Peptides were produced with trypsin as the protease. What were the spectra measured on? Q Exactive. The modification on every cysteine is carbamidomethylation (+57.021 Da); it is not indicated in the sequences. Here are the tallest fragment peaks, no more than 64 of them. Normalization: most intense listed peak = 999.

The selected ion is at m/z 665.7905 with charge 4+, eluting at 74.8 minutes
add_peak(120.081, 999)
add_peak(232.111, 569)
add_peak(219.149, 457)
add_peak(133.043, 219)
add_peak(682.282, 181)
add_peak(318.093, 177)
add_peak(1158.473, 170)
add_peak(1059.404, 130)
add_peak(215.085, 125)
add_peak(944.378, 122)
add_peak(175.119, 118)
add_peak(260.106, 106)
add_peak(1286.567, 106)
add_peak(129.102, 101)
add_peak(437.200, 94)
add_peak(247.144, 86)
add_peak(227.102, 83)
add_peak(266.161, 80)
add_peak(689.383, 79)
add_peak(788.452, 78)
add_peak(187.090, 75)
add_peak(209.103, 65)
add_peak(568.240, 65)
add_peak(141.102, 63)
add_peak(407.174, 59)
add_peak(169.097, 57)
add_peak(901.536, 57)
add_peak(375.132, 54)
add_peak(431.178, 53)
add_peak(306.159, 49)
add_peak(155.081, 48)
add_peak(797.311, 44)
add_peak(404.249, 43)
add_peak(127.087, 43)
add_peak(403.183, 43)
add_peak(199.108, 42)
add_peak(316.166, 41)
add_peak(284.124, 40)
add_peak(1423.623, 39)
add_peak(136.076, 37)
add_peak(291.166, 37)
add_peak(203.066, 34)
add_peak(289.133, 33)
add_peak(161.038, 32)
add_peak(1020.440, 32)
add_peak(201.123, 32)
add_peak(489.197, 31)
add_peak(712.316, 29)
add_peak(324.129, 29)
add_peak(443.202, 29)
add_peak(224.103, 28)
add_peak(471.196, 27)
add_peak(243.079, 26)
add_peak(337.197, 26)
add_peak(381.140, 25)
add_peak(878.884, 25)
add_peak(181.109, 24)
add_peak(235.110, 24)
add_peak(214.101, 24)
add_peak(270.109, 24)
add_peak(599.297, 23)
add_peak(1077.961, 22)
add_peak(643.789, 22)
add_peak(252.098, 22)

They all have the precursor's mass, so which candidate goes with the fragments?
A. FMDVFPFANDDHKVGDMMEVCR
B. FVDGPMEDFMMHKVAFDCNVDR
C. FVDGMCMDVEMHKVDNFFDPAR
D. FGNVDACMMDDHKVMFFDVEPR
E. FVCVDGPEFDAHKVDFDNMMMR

Answer: E

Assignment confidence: 99%
Annotation:
* 120.081 = Imm-F
* 127.087 = int(GP-CO)
* 133.043 = Imm-C(cam)
* 155.081 = int(GP)
* 175.119 = y1
* 181.109 = int(AH-CO)
* 199.108 = int(PE-CO)
* 209.103 = int(AH)
* 219.149 = a2
* 227.102 = int(PE)
* 232.111 = int(VC-CO)
* 247.144 = b2
* 260.106 = int(VC)
* 266.161 = int(HK)
* 270.109 = int(DGP)
* 284.124 = int(GPE)
* 289.133 = y2-NH3
* 306.159 = y2
* 324.129 = int(DAH)
* 337.197 = int(AHK)
* 375.132 = int(CVD)
* 407.174 = b3
* 437.200 = y3
* 471.196 = int(FDAH)
* 489.197 = int(PEFD)
* 568.240 = y4
* 643.789 = y10 2+
* 682.282 = y5
* 712.316 = y11 2+
* 797.311 = y6
* 878.884 = y14 2+
* 944.378 = y7
* 1020.440 = y17 2+
* 1059.404 = y8
* 1077.961 = y18 2+
* 1158.473 = y9
* 1286.567 = y10
* 1423.623 = y11